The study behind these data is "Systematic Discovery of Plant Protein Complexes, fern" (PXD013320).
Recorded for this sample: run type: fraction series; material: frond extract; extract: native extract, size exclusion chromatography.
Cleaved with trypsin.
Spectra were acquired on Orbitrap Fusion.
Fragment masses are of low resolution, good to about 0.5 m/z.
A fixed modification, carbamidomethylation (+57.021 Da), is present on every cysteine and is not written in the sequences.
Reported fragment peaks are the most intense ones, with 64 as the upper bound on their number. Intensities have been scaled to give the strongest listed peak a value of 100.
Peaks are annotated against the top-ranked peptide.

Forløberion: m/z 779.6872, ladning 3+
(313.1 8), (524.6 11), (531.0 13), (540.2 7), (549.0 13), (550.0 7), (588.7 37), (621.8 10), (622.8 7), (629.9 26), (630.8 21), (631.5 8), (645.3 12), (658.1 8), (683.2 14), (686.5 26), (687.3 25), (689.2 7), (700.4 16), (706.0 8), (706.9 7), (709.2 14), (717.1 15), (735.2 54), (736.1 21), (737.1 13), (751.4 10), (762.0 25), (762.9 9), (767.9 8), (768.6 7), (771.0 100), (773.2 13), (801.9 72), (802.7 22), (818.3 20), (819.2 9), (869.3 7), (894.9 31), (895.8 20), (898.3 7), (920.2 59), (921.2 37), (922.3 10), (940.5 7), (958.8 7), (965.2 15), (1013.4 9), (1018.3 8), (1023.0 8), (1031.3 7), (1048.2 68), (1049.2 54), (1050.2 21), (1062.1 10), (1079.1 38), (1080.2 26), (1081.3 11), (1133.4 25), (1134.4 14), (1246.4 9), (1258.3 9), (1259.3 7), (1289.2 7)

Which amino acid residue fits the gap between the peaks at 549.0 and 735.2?
The separation is 186.2, consistent with tryptophan (W) at residue mass 186.1.

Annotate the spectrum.
y13^2 at 801.9, y8 at 1048.2, y7 at 920.2, b7 at 735.2, y8 isotope at 1049.2, b10 at 1079.1, b11^2 at 588.7, y7 isotope at 921.2, y14^2 at 894.9, y10^2 at 629.9, b10 isotope at 1080.2, y11^2 at 686.5, b7 isotope at 736.1, b8-H2O at 818.3, b13-H2O^2 at 700.4, b9 at 965.2, b7-H2O at 717.1, b13^2 at 709.2, b6-H2O or b10-H2O^2 at 531.0, y6 at 773.2, b6 at 549.0, b12^2 at 645.3, y8^2 at 524.6, y12^2 at 751.4, b8-H2O isotope at 819.2, b18-H2O^2 at 1013.4, y10 at 1258.3, y5 at 658.1, y8-NH3 at 1031.3, y10 isotope at 1259.3, y16^2 at 958.8, b10^2 at 540.2

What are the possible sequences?
SGFEGAWTENPLQFDNSYFK (confidence 0.99)

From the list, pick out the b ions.
b6, b7, b9, b10, b11, b12 and b13.

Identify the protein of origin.
L-ascorbate peroxidase (KP509_19G017000, A0A8T2SJ31), residues 172 to 191.

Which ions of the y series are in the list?
y5, y6, y7, y8, y10, y11, y12, y13, y14 and y16.

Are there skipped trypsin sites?
None were missed.